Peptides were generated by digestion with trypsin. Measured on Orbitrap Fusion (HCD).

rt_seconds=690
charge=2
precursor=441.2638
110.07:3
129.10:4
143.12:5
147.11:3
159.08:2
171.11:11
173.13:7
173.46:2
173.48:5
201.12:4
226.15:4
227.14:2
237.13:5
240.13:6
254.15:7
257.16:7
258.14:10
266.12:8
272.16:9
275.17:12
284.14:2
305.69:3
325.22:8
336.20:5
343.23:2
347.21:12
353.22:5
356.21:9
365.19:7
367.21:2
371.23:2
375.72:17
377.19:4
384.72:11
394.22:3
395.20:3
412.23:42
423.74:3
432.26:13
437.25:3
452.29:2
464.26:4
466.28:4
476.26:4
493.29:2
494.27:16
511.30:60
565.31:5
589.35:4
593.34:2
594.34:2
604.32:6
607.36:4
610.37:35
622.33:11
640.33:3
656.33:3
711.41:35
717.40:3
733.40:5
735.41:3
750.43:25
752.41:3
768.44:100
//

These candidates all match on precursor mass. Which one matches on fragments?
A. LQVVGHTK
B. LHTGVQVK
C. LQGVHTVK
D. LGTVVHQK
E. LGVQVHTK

Option D, LGTVVHQK.

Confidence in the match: high
Ions assigned: 110.07 -> Imm-H, 129.10 -> y1-H2O, 143.12 -> a2, 147.11 -> y1, 159.08 -> internal GT, 171.11 -> b2, 173.13 -> internal TV-CO, 201.12 -> internal TV, 237.13 -> internal VH, 254.15 -> b3-H2O, 257.16 -> y2-H2O, 258.14 -> y2-NH3, 266.12 -> internal HQ, 272.16 -> b3, 275.17 -> y2, 305.69 -> y5^2, 336.20 -> internal VVH, 343.23 -> a4, 347.21 -> y6-H2O^2, 353.22 -> b4-H2O, 356.21 -> y6^2, 365.19 -> internal VHQ, 371.23 -> b4, 375.72 -> y7-H2O^2, 384.72 -> y7^2, 394.22 -> y3-H2O, 395.20 -> y3-NH3, 412.23 -> y3, 432.26 -> precursor-H2O^2, 437.25 -> internal TVVH, 452.29 -> b5-H2O, 464.26 -> internal VVHQ, 493.29 -> y4-H2O, 494.27 -> y4-NH3, 511.30 -> y4, 589.35 -> b6-H2O, 593.34 -> y5-NH3, 607.36 -> b6, 610.37 -> y5, 711.41 -> y6, 717.40 -> b7-H2O, 735.41 -> b7, 750.43 -> y7-H2O, 768.44 -> y7